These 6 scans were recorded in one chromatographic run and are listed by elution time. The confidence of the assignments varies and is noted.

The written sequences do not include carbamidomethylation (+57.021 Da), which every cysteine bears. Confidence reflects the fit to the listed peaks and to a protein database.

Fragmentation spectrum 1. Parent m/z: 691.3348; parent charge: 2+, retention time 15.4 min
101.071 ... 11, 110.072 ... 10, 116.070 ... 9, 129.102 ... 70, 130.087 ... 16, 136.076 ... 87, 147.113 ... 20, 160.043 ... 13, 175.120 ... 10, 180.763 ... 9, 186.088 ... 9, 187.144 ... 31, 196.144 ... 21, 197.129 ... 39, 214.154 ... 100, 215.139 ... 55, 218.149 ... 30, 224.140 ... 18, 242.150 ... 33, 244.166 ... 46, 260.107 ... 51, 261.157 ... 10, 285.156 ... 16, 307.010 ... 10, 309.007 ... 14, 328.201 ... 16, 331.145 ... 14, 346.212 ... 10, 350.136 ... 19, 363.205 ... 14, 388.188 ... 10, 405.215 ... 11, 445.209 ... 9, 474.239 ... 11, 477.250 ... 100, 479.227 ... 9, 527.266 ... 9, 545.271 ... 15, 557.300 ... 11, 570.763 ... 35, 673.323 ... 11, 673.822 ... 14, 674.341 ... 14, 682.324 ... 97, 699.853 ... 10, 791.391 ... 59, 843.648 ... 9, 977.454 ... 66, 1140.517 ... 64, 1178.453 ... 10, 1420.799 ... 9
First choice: QLYGESEGKENK, fair
Precursor neutral mass: 1380.655 Da
Explained peaks: 101.071 (a1) | 129.102 (y1-H2O) | 130.087 (y1-NH3) | 136.076 (Y immonium) | 147.113 (y1) | 214.154 (a2) | 224.140 (b2-H2O) | 242.150 (b2) | 261.157 (y2) | 350.136 (int YGE) | 388.188 (b3-NH3) | 405.215 (b3) | 445.209 (b4-NH3) | 557.300 (y5-H2O) | 570.763 (y10++) | 682.324 (precursor-H2O++) | 791.391 (y7) | 977.454 (y9) | 1140.517 (y10)

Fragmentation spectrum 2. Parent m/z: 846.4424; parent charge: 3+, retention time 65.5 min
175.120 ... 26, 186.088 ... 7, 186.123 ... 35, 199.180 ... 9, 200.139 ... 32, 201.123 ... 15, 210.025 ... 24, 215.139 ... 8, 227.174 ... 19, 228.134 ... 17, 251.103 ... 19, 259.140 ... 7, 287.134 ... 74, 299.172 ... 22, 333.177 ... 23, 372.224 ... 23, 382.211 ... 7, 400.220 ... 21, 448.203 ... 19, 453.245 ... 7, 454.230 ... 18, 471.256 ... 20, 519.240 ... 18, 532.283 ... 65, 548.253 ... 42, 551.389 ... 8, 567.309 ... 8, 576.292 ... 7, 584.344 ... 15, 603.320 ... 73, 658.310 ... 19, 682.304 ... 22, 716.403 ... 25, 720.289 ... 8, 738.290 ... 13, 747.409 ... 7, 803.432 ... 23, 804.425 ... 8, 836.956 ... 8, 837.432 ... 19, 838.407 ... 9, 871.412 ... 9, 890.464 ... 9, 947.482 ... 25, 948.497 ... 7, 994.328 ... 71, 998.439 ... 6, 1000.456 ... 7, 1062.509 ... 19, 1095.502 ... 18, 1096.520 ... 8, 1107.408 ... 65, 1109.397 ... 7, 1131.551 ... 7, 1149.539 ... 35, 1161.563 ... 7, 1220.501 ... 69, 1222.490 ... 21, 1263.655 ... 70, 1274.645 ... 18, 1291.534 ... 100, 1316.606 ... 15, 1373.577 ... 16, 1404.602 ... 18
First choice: DTDGSYVVKPVIISDGSSIAGTAQR as its M+1 isotope, firm
Mods: none
Bonds covered: 12 of 24
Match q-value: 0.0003
Precursor neutral mass: 2536.305 Da (M+1 peak)
Explained peaks: 175.120 (y1) | 532.283 (y5) | 603.320 (y6) | 716.403 (y7) | 720.289 (b7-H2O) | 738.290 (b7) | 803.432 (y8) | 890.464 (y9) | 947.482 (y10) | 1062.509 (b10) | 1131.551 (y12-H2O) | 1149.539 (y12) | 1161.563 (b11) | 1274.645 (b12)

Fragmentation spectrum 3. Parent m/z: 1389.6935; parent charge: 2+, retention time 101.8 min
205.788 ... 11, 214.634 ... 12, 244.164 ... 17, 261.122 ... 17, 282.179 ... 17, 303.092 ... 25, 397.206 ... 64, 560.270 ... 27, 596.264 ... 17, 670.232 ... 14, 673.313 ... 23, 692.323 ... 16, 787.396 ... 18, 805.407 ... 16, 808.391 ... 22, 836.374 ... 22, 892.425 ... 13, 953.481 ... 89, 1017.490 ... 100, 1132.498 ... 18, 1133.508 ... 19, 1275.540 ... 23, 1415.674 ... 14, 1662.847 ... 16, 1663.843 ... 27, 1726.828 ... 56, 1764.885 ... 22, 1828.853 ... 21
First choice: YPIADFEITPDVAIVDPDLAETM[Oxidation]PK as its M+2 isotope, good
Mods: oxidation on M23
Bonds covered: 10 of 24
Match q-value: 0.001
Precursor neutral mass: 2777.372 Da (M+2 peak)
Explained peaks: 244.164 (y2) | 261.122 (b2) | 282.179 (int PIA) | 397.206 (int PIAD) | 560.270 (b5) | 673.313 (int PIADFE) | 692.323 (y6) | 787.396 (y7-H2O) | 805.407 (y7) | 836.374 (b7) | 953.481 (y9-CH4SO) | 1017.490 (y9) | 1132.498 (y10) | 1133.508 (y10 isotope) | 1415.674 (y13) | 1662.847 (y16-CH4SO) | 1663.843 (y16-CH4SO isotope) | 1726.828 (y16)

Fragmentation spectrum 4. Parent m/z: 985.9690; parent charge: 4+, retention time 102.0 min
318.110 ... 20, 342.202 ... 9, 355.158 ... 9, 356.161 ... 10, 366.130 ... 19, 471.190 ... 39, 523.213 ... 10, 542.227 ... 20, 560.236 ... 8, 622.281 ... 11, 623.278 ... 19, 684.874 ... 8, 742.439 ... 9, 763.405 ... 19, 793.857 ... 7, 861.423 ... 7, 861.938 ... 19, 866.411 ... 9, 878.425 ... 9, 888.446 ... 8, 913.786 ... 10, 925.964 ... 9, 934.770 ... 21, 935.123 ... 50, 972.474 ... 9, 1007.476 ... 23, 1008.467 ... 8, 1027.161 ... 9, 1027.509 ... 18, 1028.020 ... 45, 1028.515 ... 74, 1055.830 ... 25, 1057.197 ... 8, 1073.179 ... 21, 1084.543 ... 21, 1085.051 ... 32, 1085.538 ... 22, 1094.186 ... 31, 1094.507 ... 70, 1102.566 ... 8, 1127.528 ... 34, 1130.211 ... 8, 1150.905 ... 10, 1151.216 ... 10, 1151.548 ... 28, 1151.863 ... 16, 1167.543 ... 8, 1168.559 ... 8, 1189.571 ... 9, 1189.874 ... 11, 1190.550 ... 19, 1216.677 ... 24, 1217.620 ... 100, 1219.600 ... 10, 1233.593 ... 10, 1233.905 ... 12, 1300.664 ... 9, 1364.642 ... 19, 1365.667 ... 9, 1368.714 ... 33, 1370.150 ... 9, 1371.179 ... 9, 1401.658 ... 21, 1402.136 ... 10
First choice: ELMDAVDSYIPNPDREEDKPFLM[Oxidation]PIEDVMTISGR as its M+2 isotope, good
Mods: oxidation on M23
Bonds covered: 12 of 33
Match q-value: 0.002
Precursor neutral mass: 3939.847 Da (M+2 peak)
Explained peaks: 318.110 (int MDA) | 356.161 (b3-H2O) | 471.190 (b4-H2O) | 542.227 (b5-H2O) | 560.236 (b5) | 763.405 (y7) | 861.423 (y15++) | 878.425 (y8) | 934.770 (y24+++) | 972.474 (y25+++) | 1007.476 (y9) | 1055.830 (y27+++) | 1094.186 (y28+++) | 1102.566 (y10-H2O) | 1150.905 (y30+++) | 1217.620 (y11) | 1364.642 (y12) | 1401.658 (y24++)

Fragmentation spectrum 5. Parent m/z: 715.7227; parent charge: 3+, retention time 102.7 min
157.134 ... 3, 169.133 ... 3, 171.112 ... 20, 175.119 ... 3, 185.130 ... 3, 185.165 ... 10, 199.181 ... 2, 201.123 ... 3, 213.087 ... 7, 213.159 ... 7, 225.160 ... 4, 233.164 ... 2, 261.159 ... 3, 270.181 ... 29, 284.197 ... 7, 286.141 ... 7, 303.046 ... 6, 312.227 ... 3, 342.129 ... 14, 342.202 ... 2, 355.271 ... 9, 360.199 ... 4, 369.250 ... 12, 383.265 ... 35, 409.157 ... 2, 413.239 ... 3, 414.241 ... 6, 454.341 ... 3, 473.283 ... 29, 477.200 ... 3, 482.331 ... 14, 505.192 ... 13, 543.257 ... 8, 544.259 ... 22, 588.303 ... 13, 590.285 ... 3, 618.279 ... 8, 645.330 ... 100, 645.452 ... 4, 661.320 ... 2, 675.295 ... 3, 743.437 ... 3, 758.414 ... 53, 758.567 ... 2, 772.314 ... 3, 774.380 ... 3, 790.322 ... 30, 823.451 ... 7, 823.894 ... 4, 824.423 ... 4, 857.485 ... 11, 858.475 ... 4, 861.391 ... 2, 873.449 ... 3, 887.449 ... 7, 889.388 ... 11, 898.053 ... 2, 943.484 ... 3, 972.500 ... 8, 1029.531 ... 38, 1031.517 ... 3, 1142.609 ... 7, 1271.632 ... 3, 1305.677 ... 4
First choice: VAVIVPDEYLGDVIGDLNSR as its M+1 isotope, tentative
Precursor neutral mass: 2144.146 Da (M+1 peak)
Explained peaks: 171.112 (b2) | 175.119 (y1) | 270.181 (b3) | 355.271 (a4) | 383.265 (b4) | 454.341 (a5) | 482.331 (b5) | 661.320 (y6) | 823.451 (b8) | 1271.632 (b12)

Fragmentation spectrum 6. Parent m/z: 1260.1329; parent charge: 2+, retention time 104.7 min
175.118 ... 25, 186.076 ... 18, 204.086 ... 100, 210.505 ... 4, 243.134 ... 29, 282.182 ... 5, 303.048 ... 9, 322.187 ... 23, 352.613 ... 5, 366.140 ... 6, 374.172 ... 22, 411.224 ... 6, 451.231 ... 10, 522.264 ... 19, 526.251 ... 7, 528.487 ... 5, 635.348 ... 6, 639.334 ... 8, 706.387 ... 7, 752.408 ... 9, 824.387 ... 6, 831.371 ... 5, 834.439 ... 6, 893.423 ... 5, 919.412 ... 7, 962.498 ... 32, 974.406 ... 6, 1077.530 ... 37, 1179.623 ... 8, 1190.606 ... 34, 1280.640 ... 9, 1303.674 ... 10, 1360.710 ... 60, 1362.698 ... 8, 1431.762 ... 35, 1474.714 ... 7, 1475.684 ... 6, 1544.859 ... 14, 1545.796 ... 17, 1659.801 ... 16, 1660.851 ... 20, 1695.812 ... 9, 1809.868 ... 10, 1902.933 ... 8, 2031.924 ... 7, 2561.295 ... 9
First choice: IEMLENEDLAGLIDQQALAEFR as its M+1 isotope, firm
Mods: none
Bonds covered: 17 of 21
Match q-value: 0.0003
Precursor neutral mass: 2518.251 Da (M+1 peak)
Explained peaks: 175.118 (y1) | 243.134 (b2) | 322.187 (y2) | 374.172 (b3) | 451.231 (y3) | 522.264 (y4) | 635.348 (y5) | 706.387 (y6) | 834.439 (y7) | 962.498 (y8) | 974.406 (b8) | 1077.530 (y9) | 1190.606 (y10) | 1303.674 (y11) | 1360.710 (y12) | 1431.762 (y13) | 1544.859 (y14) | 1902.933 (y17)

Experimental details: Proteins co-extracted from frozen feces (Qiagen AllPrep, APP buffer precipitation); 1 µg run into one SDS gel band, in-gel reduction, alkylation and trypsin digestion; nanoLC-MS/MS with a 120 min gradient on a Q Exactive HF, data-dependent top-10. Recorded for this sample: organism: human gut metagenome; material: feces; clinical group: healthy; extract: protein fraction from sequential DNA/RNA/protein extraction, in-gel tryptic digest. Digestion enzyme: trypsin. Data were collected on Q Exactive HF.